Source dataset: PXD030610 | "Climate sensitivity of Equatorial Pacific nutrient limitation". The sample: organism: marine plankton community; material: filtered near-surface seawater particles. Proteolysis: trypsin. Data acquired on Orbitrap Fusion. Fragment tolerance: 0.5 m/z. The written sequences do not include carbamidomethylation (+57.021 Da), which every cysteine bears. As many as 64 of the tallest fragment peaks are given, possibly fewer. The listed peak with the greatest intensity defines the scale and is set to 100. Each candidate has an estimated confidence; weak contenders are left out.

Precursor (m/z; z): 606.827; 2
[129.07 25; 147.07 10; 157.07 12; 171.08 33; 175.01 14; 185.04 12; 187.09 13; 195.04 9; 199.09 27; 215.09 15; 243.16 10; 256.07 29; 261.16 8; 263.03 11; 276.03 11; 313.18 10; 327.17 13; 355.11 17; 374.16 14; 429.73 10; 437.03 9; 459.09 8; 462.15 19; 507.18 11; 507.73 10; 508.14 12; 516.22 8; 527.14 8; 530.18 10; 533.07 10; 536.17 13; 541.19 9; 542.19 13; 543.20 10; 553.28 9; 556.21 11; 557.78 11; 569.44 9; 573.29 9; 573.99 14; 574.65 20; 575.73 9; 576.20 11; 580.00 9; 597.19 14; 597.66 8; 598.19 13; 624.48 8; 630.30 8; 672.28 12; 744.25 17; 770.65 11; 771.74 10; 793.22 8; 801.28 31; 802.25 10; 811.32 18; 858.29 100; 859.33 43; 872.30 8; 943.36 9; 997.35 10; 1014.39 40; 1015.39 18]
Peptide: VVGVGGGGGNAVNR (prob. 0.99)
Chemical formula: C49H85N19O17; Theoretical neutral mass: 1211.6371 Da; Matched intensity: 50%; Bond coverage: 9 of 13; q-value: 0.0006; Residues the ladder does not order: A11-N13
What each peak is:
  175.01 y1
  459.09 y4
  573.29 y5
  630.30 y6
  744.25 y8
  801.28 y9
  858.29 y10
  429.73 y10^2
  1014.39 y12
  507.73 y12^2
  199.09 b2
  256.07 b3
  355.11 b4
  556.21 y5-NH3
  997.35 y12-NH3
  508.14 b7-H2O
  171.08 a2
  327.17 a4
  597.66 parent-H2O^2
  802.25 y9+i
  859.33 y10+i
  1015.39 y12+i